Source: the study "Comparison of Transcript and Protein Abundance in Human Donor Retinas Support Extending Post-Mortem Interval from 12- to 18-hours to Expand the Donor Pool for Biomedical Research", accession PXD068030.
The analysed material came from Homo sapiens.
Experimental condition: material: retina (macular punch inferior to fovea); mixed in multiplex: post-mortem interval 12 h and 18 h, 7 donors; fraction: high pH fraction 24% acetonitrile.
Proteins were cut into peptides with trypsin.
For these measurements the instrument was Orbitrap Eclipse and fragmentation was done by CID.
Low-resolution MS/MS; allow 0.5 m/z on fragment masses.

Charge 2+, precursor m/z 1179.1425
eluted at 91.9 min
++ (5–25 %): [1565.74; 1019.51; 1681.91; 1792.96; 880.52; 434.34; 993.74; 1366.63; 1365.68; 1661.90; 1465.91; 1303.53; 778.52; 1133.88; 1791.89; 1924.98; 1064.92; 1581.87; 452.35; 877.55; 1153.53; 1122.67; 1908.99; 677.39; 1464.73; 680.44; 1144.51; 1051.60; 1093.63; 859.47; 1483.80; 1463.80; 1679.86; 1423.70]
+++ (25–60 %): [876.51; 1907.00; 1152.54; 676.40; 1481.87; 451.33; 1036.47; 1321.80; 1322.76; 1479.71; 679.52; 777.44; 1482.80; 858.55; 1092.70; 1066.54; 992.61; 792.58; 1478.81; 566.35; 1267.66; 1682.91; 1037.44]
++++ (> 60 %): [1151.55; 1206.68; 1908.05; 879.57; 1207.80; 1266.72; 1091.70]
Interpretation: [+304.2071]-ELETVC[+57.0215]N[+0.9840]DVLSLLDK[+304.2071], near certain
Modified residues: a TMTpro tag on the N-terminus, carbamidomethylation on C6, deamidation on N7 and a TMTpro tag on K15; Formula: C90[13C]14H175N19[15N]4O35S; Mass error: +0.5 ppm; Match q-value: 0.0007; Organism: Homo sapiens; Residues the ladder does not order: E1-E3
Labelled peaks: b(7) 1151.55, y(8) 1206.68, y(5) 879.57, y(8) M+1 1207.80, b(8) 1266.72, y(7) 1091.70, b(5) 876.51, b(14) 1907.00, b(7) M+1 1152.54, b(3) 676.40, y(10) 1481.87, y(1) 451.33, b(6) 1036.47, y(9) 1321.80, y(9) M+1 1322.76, y(3) 679.52, b(4) 777.44, y(10) M+1 1482.80, b(5)-H2O 858.55, y(7) M+1 1092.70, y(6) 992.61, y(4) 792.58, b(10) 1478.81, y(2) 566.35, b(8) M+1 1267.66, y(12) M+1 1682.91, b(6) M+1 1037.44, b(11) 1565.74, b(6)-NH3 1019.51, y(12) 1681.91, y(13)-H2O 1792.96, y(5) M+1 880.52, b(1) or y(1)-NH3 434.34, y(6) M+1 993.74, b(9) M+1 1366.63, b(9) 1365.68, b(12)-NH3 1661.90, b(4) M+1 778.52, b(13) 1791.89, y(1) M+1 452.35, b(5) M+1 877.55, b(3) M+1 677.39, y(10)-NH3 1464.73, y(3) M+1 680.44, b(5)-H2O M+1 859.47, y(10)-H2O 1463.80